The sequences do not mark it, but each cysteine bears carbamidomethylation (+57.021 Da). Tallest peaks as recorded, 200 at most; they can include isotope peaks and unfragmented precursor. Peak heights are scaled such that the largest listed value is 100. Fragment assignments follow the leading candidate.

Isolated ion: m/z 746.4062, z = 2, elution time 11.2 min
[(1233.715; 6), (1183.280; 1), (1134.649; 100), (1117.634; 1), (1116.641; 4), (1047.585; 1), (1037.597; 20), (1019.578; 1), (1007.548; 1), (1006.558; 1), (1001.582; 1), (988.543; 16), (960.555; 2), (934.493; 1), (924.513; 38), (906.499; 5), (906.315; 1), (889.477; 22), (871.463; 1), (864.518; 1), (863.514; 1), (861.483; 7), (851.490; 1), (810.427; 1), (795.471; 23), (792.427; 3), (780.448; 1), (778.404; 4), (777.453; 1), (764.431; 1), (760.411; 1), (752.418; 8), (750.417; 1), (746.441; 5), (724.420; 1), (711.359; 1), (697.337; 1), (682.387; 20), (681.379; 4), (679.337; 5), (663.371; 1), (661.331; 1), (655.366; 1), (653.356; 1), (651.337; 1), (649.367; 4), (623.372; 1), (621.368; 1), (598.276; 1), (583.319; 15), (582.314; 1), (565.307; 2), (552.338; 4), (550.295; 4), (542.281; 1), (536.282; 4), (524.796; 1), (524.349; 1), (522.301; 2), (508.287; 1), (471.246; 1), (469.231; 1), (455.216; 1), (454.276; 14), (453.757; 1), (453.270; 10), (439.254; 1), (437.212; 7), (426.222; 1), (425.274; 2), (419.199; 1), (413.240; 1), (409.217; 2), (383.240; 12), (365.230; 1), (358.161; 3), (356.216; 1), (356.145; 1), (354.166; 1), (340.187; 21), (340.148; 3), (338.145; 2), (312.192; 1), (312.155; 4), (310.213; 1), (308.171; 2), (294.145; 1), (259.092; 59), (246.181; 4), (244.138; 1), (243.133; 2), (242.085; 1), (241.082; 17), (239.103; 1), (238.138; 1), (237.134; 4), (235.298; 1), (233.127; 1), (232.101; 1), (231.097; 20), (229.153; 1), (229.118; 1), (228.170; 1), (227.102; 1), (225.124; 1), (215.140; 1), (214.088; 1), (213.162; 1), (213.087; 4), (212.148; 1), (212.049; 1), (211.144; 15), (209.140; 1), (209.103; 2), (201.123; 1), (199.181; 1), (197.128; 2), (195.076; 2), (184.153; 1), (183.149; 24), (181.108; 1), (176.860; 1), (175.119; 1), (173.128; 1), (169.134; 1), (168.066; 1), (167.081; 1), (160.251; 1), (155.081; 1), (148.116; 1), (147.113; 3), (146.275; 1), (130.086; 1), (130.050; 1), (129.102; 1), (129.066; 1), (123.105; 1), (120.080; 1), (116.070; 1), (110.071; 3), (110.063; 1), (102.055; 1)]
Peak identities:
102.055 → a1
110.071 → imm. H
129.102 → y1-H2O
130.086 → y1-NH3
147.113 → y1
148.116 → y1 isotope
169.134 → int VP-CO
181.108 → int AH-CO
183.149 → int PL-CO
184.153 → int PL-CO isotope
197.128 → int VP
201.123 → int EV-CO
209.103 → int AH
209.140 → int HV-CO
211.144 → int PL
212.148 → int PL isotope
215.140 → int LE-CO
225.124 → int LE-H2O
228.170 → y2-H2O
229.118 → int EV
229.153 → y2-NH3
231.097 → a2
232.101 → a2 isotope
237.134 → int HV
238.138 → int HV isotope
241.082 → b2-H2O
242.085 → b2-H2O isotope
243.133 → int LE
244.138 → int LE isotope
246.181 → y2
259.092 → b2
308.171 → int AHV
310.213 → int VPL
338.145 → int EAH
340.148 → b3-H2O
340.187 → int PLE
356.216 → int LEL
358.161 → b3
365.230 → y3-H2O
383.240 → y3
413.240 → int LVEA
437.212 → int VEAH
439.254 → int EVPL
453.270 → int PLEL
453.757 → y8-H2O 2+
454.276 → y4
455.216 → b4
471.246 → int ELVE
552.338 → int PLELV
565.307 → y5-H2O
583.319 → y5
681.379 → int PLELVE
682.387 → y6
697.337 → b6
777.453 → y7-H2O
795.471 → y7
810.427 → b7
906.499 → y8-H2O
924.513 → y8
1019.578 → y9-H2O
1037.597 → y9
1116.641 → y10-H2O
1134.649 → y10
1233.715 → y11
Shortlist:
#1 EEVPLELVEAHVK (very strong)
Mods: none | Formula: C67H110N16O22

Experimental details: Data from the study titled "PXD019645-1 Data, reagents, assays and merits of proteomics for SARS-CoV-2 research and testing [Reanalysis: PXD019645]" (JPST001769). The peptides come from proteins digested with trypsin. What were the spectra measured on? Orbitrap Fusion Lumos.